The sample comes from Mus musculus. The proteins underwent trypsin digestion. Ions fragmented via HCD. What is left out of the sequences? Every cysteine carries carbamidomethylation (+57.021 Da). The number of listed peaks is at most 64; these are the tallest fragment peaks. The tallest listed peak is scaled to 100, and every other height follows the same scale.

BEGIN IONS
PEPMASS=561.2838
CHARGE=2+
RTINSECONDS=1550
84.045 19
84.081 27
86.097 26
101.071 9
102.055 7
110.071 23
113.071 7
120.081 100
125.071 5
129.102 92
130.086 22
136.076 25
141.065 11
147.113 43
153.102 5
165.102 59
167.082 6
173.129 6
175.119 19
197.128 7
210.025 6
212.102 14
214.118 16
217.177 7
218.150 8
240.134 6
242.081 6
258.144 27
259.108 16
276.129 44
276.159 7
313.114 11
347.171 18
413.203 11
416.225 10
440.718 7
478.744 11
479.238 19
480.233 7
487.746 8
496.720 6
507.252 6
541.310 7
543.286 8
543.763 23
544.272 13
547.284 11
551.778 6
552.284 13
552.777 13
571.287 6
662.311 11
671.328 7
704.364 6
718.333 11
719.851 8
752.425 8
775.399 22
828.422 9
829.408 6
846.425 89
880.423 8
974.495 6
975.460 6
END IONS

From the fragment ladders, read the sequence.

The precursor ion at m/z 561.2838 carries charge 2+, so its neutral mass is 1120.553 Da.

Beginning at water plus a proton (19.018), read the y ions from the C-terminus:
y1 147.113: +128.095 = K
y2 276.159: +129.046 = E
y4 547.284: +271.125 = a gap consistent with D + R
y5 662.311: +115.027 = D
y6 775.399: +113.088 = L/I
y8 974.495: +199.096 = a gap consistent with A + Q
Gap from the last y ion to MH+: 147.07 = F

Reading the b ions from the N-terminus, with a proton (1.007) as the start:
b2 276.129: +275.122 = a gap consistent with F + Q, or K + M(+15.99)
b3 347.171: +71.042 = A
b 846.425: +499.254 = residues left unassigned
b 975.460: +129.035 = E
Remaining mass between the last b ion and MH+ - H2O: 128.09 = K

The complement of y 974.495 lies 128.06 from b 276.129: Q

That gives FQALD(271.125 Da)EK; these steps do not settle the rest. L = Leu or Ile.

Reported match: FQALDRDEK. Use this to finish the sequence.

271.125 Da is RD, whose residues add up to 271.128.
Peptide mass: 1120.551 Da (calculated).

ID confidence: high, 99%
Identified fragments: 147.113: y1 +K, 276.159: y2 +E, 547.284: y4 +RD, 662.311: y5 +D, 775.399: y6 +L, 974.495: y8 +QA, 487.746: y8++, 276.129: b2 +FQ, 347.171: b3 +A, 846.425: b7, 975.460: b8 +E, 129.102: y1-H2O, 130.086: y1-NH3, 258.144: y2-H2O, 828.422: y7-H2O, 829.408: y7-NH3, 478.744: y8-H2O++, 479.238: y8-NH3++, 259.108: b2-NH3, 552.284: p-H2O++, 552.777: p-NH3++, 84.045: Imm-E-H2O, 84.081: Imm-K-NH3, 86.097: Imm-L/I, 101.071: Imm-Q, 102.055: Imm-E, 120.081: Imm-F